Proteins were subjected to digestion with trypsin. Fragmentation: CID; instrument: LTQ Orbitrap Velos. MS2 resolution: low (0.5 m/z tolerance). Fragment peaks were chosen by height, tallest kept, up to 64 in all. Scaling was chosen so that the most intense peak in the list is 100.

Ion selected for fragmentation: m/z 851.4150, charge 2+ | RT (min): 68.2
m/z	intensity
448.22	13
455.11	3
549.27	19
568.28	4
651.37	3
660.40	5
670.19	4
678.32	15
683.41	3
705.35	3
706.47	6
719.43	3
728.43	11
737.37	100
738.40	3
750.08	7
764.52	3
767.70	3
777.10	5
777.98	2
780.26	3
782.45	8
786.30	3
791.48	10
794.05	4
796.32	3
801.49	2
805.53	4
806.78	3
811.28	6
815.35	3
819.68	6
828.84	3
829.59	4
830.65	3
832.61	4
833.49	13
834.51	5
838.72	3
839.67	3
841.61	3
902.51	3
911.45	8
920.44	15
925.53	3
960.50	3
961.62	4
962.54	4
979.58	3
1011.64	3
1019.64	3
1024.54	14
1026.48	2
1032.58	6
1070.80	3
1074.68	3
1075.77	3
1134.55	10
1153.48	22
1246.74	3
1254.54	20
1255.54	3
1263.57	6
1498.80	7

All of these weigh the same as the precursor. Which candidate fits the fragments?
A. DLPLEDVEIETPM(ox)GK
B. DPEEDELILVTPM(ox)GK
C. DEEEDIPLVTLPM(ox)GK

A, peptide DLPLEDVEIETPM(ox)GK. How many b and y ions does each candidate match? 18 for A, 6 for B and 4 for C.

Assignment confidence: almost certain
Fragment assignments: 448.22 is y(4), 549.27 is y(5), 678.32 is y(6), 791.48 is y(7), 920.44 is y(8), 1019.64 is y(9), 1134.55 is y(10), 1263.57 is y(11), 737.37 is y(13) 2+, 794.05 is y(14) 2+, 568.28 is b(5), 683.41 is b(6), 782.45 is b(7), 911.45 is b(8), 1024.54 is b(9), 1153.48 is b(10), 1254.54 is b(11), 1498.80 is b(13), 660.40 is y(6)-H2O, 902.51 is y(8)-H2O, 728.43 is y(13)-H2O 2+, 1255.54 is b(11) 13C